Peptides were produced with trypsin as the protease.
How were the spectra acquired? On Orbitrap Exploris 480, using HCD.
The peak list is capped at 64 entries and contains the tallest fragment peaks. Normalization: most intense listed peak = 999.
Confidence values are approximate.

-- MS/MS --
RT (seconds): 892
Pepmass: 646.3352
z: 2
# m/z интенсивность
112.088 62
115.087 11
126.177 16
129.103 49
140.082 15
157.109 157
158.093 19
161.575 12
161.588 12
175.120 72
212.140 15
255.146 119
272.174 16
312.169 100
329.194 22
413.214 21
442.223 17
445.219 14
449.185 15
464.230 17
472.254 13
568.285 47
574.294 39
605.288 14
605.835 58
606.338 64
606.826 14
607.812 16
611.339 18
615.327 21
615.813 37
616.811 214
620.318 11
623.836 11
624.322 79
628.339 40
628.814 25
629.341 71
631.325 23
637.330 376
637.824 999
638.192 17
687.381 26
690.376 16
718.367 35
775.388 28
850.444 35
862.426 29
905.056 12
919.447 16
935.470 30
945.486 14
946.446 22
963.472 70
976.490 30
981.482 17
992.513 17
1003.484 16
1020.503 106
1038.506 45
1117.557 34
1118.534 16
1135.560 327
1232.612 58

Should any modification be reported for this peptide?
No, none.

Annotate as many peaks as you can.
637.824 precursor-NH3 2+ | 637.330 precursor-H2O 2+ | 1135.560 y11 | 157.109 y1-H2O | 255.146 y2-NH3 | 1020.503 b10 | 312.169 y3-NH3 | 175.120 y1 | 963.472 b9 | 112.088 R-NH3 immonium | 568.285 y11 2+ | 1038.506 y10 | 574.294 y6 | 718.367 b6 | 850.444 y8 | 1117.557 b11 | 862.426 b8 | 775.388 b7 | 687.381 y7 | 946.446 b9-NH3 | 329.194 y3 | 413.214 y4-NH3 | 158.093 y1-NH3 | 981.482 y9 | 442.223 b4 | 272.174 y2 | 1118.534 y11-NH3 | 1003.484 b10-NH3 | 690.376 a6 | 449.185 int. PGMY | 605.288 b5

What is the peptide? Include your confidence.
- RPGMYIGSTGPR, 0.99

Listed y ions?
y1, y2, y3, y6, y7, y8, y9, y10 and y11.

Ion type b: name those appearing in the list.
b4, b5, b6, b7, b8, b9, b10 and b11.